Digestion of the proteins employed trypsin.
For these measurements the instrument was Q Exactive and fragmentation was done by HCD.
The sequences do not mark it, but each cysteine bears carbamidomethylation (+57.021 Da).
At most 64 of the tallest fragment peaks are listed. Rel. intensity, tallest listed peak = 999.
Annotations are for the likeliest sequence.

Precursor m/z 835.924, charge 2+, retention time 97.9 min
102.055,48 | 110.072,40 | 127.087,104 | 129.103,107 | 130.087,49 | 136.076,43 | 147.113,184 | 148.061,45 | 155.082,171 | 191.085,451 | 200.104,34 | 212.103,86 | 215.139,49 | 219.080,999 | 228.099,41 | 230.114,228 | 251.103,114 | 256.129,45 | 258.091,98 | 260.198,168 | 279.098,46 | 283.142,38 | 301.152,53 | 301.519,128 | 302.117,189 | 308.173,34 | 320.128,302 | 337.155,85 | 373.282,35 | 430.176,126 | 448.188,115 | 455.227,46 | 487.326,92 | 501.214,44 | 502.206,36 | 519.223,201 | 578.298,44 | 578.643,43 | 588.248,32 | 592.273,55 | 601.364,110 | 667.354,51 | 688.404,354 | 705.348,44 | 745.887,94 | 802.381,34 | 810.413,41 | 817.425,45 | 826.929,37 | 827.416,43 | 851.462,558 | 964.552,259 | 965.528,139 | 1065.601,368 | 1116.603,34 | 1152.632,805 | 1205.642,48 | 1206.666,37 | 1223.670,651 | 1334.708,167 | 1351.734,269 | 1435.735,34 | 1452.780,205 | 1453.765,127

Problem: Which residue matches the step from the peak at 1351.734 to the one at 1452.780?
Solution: The match is threonine (T): gap 101.046, residue mass 101.048.

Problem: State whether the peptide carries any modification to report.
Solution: Yes. What should be reported: oxidation on M1.

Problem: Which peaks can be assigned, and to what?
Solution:
147.113  y1
260.198  y2
373.282  y3
487.326  y4
601.364  y5
688.404  y6
851.462  y7
964.552  y8
1065.601  y9
1152.632  y10
1223.670  y11
1351.734  y12
1452.780  y13
219.080  b2
320.128  b3
448.188  b4
519.223  b5
129.103  y1-H2O
130.087  y1-NH3
1205.642  y11-H2O
1334.708  y12-NH3
667.354  y12-H2O++
1435.735  y13-NH3
155.082  b2-CH4SO
256.129  b3-CH4SO
302.117  b3-H2O
430.176  b4-H2O
455.227  b5-CH4SO
501.214  b5-H2O
502.206  b5-NH3
588.248  b6-H2O
802.381  b8-H2O
191.085  a2
826.929  precursor-H2O++
827.416  precursor-NH3++
200.104  internal QA
212.103  internal TQ-H2O
215.139  internal TL
230.114  internal TQ
251.103  internal YS
283.142  internal ATQ-H2O
301.152  internal ATQ
136.076  immonium Y

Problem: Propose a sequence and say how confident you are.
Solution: M[+15.9949]ATQASTLYSNNIIK (0.99)

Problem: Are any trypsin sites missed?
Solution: None present.

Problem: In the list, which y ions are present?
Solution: y1, y2, y3, y4, y5, y6, y7, y8, y9, y10, y11, y12 and y13.

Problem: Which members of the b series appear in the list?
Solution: b2, b3, b4 and b5.